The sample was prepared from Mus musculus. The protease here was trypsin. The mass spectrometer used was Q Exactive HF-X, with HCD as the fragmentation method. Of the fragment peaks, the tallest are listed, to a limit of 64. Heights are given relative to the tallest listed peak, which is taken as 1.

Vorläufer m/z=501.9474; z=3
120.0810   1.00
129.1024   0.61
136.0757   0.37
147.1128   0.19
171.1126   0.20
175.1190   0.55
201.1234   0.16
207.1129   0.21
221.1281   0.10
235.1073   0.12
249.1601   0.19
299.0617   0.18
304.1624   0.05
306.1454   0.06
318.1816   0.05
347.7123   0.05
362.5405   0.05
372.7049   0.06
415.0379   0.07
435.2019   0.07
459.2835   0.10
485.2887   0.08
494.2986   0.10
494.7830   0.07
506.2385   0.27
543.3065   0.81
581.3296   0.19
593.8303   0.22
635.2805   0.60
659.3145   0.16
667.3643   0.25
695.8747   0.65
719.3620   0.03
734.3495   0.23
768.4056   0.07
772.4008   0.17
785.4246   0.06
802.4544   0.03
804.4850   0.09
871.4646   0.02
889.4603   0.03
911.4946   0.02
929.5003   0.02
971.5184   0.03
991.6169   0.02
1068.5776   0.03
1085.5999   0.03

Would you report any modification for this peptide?
No modification to report.

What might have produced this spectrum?
LGFTPSVTIEQRR (firm)

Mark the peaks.
120.0810 -> Imm-F; 171.1126 -> b_2; 175.1190 -> y_1; 201.1234 -> int VT; 306.1454 -> int GFT; 318.1816 -> b_3; 459.2835 -> y_3; 494.7830 -> y_8++; 543.3065 -> y_9++; 593.8303 -> y_10++; 667.3643 -> y_11++; 695.8747 -> y_12++; 785.4246 -> b_8-H2O; 802.4544 -> y_6; 971.5184 -> y_8-NH3; 1068.5776 -> y_9-NH3; 1085.5999 -> y_9
Probably co-isolated: VKEGMNIVEAMER, 3+, precursor 502.59. Ions: 304.1624 -> y_2; 435.2019 -> y_3; 506.2385 -> y_4; 635.2805 -> y_5; 659.3145 -> b_6; 734.3495 -> y_6; 772.4008 -> b_7; 871.4646 -> b_8